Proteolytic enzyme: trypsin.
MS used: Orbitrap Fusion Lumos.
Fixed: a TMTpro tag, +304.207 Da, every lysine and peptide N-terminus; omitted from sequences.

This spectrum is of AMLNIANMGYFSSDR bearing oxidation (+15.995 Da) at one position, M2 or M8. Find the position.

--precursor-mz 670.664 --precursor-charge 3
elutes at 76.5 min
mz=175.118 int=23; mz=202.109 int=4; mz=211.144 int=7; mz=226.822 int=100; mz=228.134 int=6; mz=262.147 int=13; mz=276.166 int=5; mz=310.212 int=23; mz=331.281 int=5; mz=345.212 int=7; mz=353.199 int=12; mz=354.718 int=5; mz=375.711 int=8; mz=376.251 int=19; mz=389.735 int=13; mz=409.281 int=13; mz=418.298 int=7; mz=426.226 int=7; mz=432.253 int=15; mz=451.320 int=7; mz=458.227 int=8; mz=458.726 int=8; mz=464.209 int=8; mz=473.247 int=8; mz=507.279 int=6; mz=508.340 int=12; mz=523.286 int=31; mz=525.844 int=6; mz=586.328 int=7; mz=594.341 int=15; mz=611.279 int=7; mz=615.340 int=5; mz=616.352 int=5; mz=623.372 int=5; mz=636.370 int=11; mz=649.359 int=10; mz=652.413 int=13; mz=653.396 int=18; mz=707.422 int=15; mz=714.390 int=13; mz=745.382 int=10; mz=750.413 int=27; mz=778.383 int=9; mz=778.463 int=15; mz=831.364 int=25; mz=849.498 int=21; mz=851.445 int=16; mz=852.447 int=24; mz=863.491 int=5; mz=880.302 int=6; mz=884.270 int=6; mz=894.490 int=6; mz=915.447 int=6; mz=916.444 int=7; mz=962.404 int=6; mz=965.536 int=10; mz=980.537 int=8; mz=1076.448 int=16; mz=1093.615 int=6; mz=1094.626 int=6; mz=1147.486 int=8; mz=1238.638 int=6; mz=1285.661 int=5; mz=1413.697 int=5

The site that agrees with b2 at 523.286, b4 at 750.413 and y9 at 1076.448 is M2 and not M8. The position is M2, as in AM(ox)LNIANMGYFSSDR.

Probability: 99%
Annotation:
mz,ion
523.29,b2
750.41,b4
831.36,y7
175.12,y1
376.25,b1
1076.45,y9
636.37,b3
1147.49,y10
464.21,y4
611.28,y5
962.40,y8
863.49,b5
Probable co-eluting peptide: STTLAAMIHQINM(ox)TR (3+, m/z 670.03): y2 276.17, b3 594.34, b4 707.42, y6 778.38, b5 778.46, b6 849.50, y7 915.45, b7 980.54